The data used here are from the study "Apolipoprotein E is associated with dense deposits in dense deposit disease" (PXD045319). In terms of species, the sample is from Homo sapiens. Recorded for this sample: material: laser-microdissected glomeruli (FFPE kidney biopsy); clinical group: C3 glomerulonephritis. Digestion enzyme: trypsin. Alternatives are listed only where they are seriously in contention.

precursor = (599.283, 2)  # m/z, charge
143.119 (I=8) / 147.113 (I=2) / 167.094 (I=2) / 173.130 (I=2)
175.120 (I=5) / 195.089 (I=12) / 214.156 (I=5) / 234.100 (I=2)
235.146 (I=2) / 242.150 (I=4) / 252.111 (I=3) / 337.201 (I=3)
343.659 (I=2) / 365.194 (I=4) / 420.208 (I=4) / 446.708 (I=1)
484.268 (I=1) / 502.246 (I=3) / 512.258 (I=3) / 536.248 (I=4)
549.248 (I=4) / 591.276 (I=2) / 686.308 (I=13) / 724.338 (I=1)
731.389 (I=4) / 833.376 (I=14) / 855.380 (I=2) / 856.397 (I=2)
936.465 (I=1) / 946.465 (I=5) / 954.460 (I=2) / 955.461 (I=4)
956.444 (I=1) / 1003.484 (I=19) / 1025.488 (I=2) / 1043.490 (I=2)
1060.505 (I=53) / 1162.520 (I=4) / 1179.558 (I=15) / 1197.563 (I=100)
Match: HGGLFHENMR (0.99)
Modified residues: none | Explained intensity: 79% | Bonds covered: 9 of 9 | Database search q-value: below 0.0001 | Source protein: Complement factor H-related protein 3 (CFHR3, Q02985) | Species: Homo sapiens | Stretches of unproven order: none
Marked peaks: 175.120 y1; 420.208 y3; 549.248 y4; 686.308 y5; 343.659 y5(2+); 833.376 y6; 946.465 y7; 1003.484 y8; 502.246 y8(2+); 1060.505 y9; 195.089 b2; 252.111 b3; 365.194 b4; 512.258 b5; 446.708 b8(2+); 1043.490 y9-17; 234.100 b3-18; 167.094 a2; 337.201 a4; 484.268 a5; 1197.563 precursor